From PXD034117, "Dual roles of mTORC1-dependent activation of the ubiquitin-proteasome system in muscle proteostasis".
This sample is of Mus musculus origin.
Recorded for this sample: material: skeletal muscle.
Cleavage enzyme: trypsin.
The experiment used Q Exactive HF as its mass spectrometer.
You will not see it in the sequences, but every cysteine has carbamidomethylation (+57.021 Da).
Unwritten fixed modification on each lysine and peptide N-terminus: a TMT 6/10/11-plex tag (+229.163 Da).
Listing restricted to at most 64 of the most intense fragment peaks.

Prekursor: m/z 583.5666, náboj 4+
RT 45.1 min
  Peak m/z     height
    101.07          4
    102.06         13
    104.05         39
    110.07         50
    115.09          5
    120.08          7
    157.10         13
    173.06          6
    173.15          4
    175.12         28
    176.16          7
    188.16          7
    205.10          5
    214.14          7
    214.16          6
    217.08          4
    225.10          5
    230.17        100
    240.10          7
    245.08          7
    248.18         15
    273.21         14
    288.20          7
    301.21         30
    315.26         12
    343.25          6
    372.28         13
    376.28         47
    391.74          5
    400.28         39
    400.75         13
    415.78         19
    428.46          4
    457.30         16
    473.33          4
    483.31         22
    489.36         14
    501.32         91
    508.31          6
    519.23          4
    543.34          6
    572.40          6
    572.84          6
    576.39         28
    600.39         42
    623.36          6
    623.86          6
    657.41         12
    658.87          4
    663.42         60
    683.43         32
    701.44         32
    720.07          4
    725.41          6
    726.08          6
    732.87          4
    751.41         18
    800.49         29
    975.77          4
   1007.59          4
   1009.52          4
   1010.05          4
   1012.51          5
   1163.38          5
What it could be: {"AVTVTMGDEQGNVHSSLK": "very high"}
Chemical formula: C93[13C]8H169N25[15N]2O33S
Theoretical neutral mass: 2330.2306 Da
Bond coverage: 10 of 17
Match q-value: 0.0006
Protein: Ryanodine receptor 1 (Ryr1, E9PZQ0)
Organism: Mus musculus
Labelled peaks: 101.07 imm. Q, 102.06 imm. E, 104.05 imm. M, 110.07 imm. H, 173.06 int. GD, 217.08 int. DE-CO, 225.10 int. HS, 230.17 intact tag, 245.08 int. DE, 273.21 a1, 301.21 b1, 372.28 a2, 376.28 y1, 391.74 y5-H2O^2+, 400.28 b2, 400.75 y5^2+, 473.33 a3, 483.31 b3-H2O, 489.36 y2, 501.32 b3, 572.40 a4, 576.39 y3, 600.39 b4, 663.42 y4, 683.43 b5-H2O, 701.44 b5, 800.49 y5